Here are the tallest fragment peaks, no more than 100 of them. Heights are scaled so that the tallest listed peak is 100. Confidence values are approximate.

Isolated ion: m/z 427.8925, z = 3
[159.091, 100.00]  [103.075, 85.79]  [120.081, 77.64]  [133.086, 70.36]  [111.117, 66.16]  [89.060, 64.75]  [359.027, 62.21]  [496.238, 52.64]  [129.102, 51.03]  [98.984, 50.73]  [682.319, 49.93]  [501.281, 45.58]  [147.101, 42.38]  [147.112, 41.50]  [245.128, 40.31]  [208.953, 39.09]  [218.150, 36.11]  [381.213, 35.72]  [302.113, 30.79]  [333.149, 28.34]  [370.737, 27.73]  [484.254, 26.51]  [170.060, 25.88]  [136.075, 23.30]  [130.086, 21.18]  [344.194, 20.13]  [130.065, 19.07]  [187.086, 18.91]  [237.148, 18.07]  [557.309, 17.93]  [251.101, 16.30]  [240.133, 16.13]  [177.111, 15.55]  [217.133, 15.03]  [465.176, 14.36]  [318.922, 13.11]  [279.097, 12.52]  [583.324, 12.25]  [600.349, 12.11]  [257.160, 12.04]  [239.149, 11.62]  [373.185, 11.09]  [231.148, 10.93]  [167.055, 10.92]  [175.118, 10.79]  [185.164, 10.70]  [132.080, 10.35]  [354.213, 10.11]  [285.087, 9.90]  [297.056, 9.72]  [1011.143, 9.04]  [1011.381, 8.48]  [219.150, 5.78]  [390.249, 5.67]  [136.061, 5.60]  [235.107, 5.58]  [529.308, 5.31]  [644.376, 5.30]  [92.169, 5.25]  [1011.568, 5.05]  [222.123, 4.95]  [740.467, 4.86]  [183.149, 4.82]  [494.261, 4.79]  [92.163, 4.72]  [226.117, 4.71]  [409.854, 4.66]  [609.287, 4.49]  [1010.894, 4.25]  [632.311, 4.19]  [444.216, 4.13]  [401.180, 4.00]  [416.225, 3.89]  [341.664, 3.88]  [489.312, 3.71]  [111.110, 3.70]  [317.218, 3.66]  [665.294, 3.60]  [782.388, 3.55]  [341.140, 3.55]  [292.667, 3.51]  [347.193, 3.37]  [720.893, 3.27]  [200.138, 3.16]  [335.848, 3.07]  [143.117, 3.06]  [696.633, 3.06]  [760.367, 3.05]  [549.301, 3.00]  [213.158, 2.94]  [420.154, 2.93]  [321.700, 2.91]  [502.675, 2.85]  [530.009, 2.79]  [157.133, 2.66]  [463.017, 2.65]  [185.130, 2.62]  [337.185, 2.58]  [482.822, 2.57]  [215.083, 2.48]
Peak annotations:
* 147.112 = y1 +K
* 218.150 = y2 +A
* 381.213 = y3 +Y
* 496.238 = y4 +D
* 682.319 = y5 +W
* 341.664 = y5 2+
* 257.160 = b2 +KQ
* 354.213 = b3 +P
* 501.281 = b4 +F
* 600.349 = b5 +V
* 129.102 = y1-H2O
* 130.086 = y1-NH3
* 200.138 = y2-H2O
* 665.294 = y5-NH3
* 333.149 = y5-NH3 2+
* 239.149 = b2-H2O
* 240.133 = b2-NH3
* 120.081 = b2-H2O 2+
* 337.185 = b3-NH3
* 484.254 = b4-NH3
* 583.324 = b5-NH3
* 344.194 = internal PFV
* 401.180 = internal VWD
* 465.176 = internal WDY
* 136.075 = imm. Y
* 159.091 = imm. W
Candidate peptides:
- KQPFVWDYAK [99%]
Modified residues: none
Theoretical neutral mass: 1280.6554 Da
Error: +0.2 ppm
Intensity explained: 41%
Cleavages seen: 8 of 9
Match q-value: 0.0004
Protein: Alkaline phosphatase (CCNA_02545, A0A0H3CCE1)
Precursor neutral mass: 1280.656 Da
Order not fixed by the main ion series: K1-Q2
Looks chimeric with: SREALLDFAEK (3+, m/z 426.89): y3 347.193, b3 373.185, b4 444.216, y4 494.261, y5 609.287

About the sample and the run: Species of origin: Caulobacter vibrioides NA1000. Sample conditions: strain: NA1000; material: cells; genotype: wild type; time: exponential phase; medium: PYE; extract: SCX fraction, IMAC phosphopeptide enrichment. Proteins were cut into peptides with trypsin. Instrument and fragmentation method: Q Exactive, HCD.